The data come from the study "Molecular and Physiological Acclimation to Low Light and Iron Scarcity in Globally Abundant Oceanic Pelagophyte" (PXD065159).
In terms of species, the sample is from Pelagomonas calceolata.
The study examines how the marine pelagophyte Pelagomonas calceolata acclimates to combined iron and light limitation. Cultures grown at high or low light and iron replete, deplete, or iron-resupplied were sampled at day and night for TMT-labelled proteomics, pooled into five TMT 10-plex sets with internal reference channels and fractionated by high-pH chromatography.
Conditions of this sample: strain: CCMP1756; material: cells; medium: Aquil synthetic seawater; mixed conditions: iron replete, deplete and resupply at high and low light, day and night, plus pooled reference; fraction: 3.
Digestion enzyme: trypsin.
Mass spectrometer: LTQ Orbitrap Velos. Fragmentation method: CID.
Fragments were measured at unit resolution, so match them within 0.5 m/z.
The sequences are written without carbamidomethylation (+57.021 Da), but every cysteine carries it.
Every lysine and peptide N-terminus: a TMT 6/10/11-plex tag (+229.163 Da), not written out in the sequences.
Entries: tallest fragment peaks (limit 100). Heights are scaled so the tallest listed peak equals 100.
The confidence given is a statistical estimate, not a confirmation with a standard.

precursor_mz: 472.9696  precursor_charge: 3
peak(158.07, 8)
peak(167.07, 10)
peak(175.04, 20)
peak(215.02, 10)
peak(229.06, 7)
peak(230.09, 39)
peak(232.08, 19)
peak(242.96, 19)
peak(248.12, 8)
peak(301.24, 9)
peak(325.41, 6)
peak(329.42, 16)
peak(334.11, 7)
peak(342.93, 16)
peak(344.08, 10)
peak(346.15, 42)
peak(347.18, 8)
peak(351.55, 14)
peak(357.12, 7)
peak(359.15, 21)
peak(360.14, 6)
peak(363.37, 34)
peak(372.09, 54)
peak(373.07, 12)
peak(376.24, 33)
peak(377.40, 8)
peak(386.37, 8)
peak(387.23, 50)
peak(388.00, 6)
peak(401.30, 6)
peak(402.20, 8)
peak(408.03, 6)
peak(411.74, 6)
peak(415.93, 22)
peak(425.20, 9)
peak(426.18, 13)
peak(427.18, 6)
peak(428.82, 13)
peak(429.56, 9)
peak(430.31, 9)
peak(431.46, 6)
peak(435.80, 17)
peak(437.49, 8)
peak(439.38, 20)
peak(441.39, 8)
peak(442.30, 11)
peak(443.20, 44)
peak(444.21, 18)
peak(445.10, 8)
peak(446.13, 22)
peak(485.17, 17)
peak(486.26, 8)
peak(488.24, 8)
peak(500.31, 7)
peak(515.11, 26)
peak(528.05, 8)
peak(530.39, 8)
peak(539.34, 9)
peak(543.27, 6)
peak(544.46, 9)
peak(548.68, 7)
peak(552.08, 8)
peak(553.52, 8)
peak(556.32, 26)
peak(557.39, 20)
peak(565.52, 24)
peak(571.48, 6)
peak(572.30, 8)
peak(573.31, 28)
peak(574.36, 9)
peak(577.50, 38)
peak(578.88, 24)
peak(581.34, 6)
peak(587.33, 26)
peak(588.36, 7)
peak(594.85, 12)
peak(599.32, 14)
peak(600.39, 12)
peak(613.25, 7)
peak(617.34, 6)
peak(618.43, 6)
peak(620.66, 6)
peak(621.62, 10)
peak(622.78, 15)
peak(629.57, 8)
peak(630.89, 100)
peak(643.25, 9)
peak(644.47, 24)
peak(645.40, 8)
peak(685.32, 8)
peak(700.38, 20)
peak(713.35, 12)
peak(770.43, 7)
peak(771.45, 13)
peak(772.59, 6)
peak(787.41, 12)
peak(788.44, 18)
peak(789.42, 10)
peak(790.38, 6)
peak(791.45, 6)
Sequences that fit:
  KADGVVTLR (very strong, 98%)
Chemical formula: C57[13C]8H115N15[15N]2O17; Calculated monoisotopic mass: 1415.8866 Da; Share of listed intensity explained: 14%; Cleavages seen: 5 of 8; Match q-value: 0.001; Organism: Pelagomonas calceolata; Order taken from the database: K1-D3, G4-V5
Labelled peaks: 158.07 [y_1-17], 175.04 [y_1], 387.23 [b_3(2+)], 415.93 [y_8(2+) or b_4(2+)], 488.24 [y_4], 515.11 [b_6(2+)], 565.52 [b_7(2+)], 587.33 [y_5 or b_1], 644.47 [y_6], 645.40 [y_6 iso1]